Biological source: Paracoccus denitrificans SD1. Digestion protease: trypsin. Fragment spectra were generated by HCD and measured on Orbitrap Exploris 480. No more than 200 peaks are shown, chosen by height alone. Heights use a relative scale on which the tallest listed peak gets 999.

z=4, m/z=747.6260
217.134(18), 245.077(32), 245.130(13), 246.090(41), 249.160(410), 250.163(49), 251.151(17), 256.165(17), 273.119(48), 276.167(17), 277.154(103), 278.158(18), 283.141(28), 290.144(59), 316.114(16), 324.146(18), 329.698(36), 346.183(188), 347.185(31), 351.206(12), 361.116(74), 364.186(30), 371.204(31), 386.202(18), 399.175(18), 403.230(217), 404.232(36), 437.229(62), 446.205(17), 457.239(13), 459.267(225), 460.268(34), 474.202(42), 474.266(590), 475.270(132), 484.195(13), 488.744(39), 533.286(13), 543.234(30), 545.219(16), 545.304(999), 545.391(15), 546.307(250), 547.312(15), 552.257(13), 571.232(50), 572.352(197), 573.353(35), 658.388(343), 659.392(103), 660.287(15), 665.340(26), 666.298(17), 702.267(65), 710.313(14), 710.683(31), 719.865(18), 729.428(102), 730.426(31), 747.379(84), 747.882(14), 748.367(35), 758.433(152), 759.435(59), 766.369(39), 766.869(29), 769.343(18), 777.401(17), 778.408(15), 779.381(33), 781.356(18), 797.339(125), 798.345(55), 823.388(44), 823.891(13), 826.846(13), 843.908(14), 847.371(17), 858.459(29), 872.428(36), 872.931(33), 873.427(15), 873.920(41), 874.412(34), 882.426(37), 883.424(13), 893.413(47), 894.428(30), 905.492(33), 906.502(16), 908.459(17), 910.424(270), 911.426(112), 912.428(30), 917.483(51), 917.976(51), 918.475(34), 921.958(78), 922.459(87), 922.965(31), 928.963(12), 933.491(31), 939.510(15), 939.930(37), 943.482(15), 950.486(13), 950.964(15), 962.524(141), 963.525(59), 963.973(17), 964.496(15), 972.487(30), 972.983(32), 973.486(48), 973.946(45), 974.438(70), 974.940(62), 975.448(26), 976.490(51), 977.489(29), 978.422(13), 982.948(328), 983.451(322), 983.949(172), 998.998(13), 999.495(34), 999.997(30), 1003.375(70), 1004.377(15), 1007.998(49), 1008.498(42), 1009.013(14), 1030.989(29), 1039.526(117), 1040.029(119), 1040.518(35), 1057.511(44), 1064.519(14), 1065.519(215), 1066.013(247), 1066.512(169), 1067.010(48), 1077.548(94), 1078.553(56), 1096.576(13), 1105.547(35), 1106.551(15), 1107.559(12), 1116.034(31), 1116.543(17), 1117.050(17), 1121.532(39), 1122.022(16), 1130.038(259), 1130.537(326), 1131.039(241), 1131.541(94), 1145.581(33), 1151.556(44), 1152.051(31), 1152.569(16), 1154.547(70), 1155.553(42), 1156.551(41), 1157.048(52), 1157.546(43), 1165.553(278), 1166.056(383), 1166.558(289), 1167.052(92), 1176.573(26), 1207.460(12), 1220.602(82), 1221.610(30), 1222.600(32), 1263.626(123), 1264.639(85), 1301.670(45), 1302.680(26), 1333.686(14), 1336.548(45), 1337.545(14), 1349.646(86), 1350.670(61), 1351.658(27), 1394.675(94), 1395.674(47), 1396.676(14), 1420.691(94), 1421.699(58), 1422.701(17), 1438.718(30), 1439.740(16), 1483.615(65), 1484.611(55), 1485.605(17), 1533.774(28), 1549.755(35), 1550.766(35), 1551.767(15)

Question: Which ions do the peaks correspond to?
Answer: 290.144 = y2, 403.230 = y3, 474.266 = y4, 545.304 = y5, 658.388 = y6, 329.698 = y6^2, 729.428 = y7, 858.459 = y8, 973.486 = y9, 1145.581 = y11, 1301.670 = y13, 1438.718 = y14, 719.865 = y14^2, 917.483 = y18^2, 1039.526 = y20^2, 246.090 = b2, 361.116 = b3, 474.202 = b4, 660.287 = b5, 797.339 = b6, 399.175 = b6^2, 910.424 = b7, 1154.547 = b9, 1549.755 = b13, 843.908 = b14^2, 872.428 = b15^2, 921.958 = b16^2, 972.487 = b17^2, 1007.998 = b18^2, 1065.519 = b19^2, 710.683 = b19^3, 1130.038 = b20^2, 1165.553 = b21^2, 273.119 = y2-NH3, 386.202 = y3-NH3, 457.239 = y4-NH3, 1533.774 = y15-H2O, 908.459 = y18-H2O^2, 893.413 = b7-NH3, 766.369 = b13-H2O^2, 963.973 = b17-NH3^2, 998.998 = b18-H2O^2, 999.495 = b18-NH3^2, 1121.532 = b20-NH3^2, 446.205 = a4, 769.343 = a6, 882.426 = a7, 217.134 = internal-PF-CO, 245.077 = internal-DE, 245.130 = internal-PF, 251.151 = internal-HL, 256.165 = internal-ALA, 283.141 = internal-PNA, 316.114 = internal-ADE, 324.146 = internal-WH, 437.229 = internal-IWH, 533.286 = internal-PNALH, 552.257 = internal-DIWH, 404.232 = y3 iso1, 475.270 = y4 iso1, 546.307 = y5 iso1, 547.312 = y5 iso2, 659.392 = y6 iso1, 730.426 = y7 iso1, 766.869 = b13-H2O^2 iso1, 798.345 = b6 iso1, 872.931 = b15^2 iso1, 873.427 = b15^2 iso2, 883.424 = a7 iso1, 911.426 = b7 iso1, 912.428 = b7 iso2, 922.459 = b16^2 iso1, 922.965 = b16^2 iso2, 972.983 = b17^2 iso1, 999.997 = b18-NH3^2 iso1, 1008.498 = b18^2 iso1, 1040.029 = y20^2 iso1, 1066.013 = b19^2 iso1, 1066.512 = b19^2 iso2, 1067.010 = b19^2 iso3, 1130.537 = b20^2 iso1, 1131.039 = b20^2 iso2, 1131.541 = b20^2 iso3, 1155.553 = b9 iso1, 1156.551 = b9 iso2, 1157.546 = b9 iso3, 1166.056 = b21^2 iso1, 1166.558 = b21^2 iso2, 1167.052 = b21^2 iso3, 1302.680 = y13 iso1, 1550.766 = b13 iso1, 1551.767 = b13 iso2

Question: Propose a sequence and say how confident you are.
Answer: MNDIWHLPFPNALHGVTADEALAALDR
Confidence in the match: 0.99

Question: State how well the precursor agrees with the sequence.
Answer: The calculated m/z is 747.6263, so the error is -0.4 ppm.

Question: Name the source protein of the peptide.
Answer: 4-aminobutyrate aminotransferase apoenzyme (Pden_2338, A1B4I5), residues 160 to 186.

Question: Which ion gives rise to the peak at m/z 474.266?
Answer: At m/z 474.266 the ion is y4, which denotes the last 4 residues (ALDR), charge 1+.

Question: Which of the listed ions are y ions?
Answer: y2, y3, y4, y5, y6, y7, y8, y9, y11, y13, y14, y18 and y20.